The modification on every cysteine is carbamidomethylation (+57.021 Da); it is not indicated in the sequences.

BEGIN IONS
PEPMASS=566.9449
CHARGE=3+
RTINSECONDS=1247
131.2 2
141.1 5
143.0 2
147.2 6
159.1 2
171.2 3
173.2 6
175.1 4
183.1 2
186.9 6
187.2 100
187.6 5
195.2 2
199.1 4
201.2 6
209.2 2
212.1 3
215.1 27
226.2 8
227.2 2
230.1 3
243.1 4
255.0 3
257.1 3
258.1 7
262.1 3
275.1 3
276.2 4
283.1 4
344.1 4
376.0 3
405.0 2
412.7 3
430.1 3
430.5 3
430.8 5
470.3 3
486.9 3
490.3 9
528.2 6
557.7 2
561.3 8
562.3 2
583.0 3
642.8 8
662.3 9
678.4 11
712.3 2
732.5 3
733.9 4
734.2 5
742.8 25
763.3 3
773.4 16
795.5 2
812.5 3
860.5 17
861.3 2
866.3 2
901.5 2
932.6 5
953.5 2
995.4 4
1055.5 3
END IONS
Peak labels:
  147.2 y1 +K
  275.1 y2 +Q
  490.3 y4 +NT
  773.4 y7 +PAD
  901.5 y8 +K
  1055.5 y10 +GP
  528.2 y10++
  642.8 y13++ +GGD
  678.4 y14++ +A
  742.8 y15++ +E
  215.1 b2 +TL
  344.1 b3 +E
  662.3 b14++
  187.2 a2
  561.3 prec-H2O+++
Match: TLEAGGDGPKPADNTQK [secure]
Modified residues: none
Elemental formula: C70H115N21O28
Precursor error: -5.4 ppm
Backbone bonds with an ion: 10 of 16
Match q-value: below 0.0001
Precursor neutral mass: 1697.813 Da

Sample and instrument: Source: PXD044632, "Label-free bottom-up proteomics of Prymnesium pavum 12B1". In terms of species, the sample is from Prymnesium parvum. Experimental condition: strain: 12B1; material: lyophilized cell pellet; extract: tryptic peptides (urea/SDS lysate). Digestion: trypsin. The measurements used Orbitrap Fusion as the mass spectrometer and HCD for fragmentation. Low-resolution MS/MS; allow 0.5 m/z on fragment masses.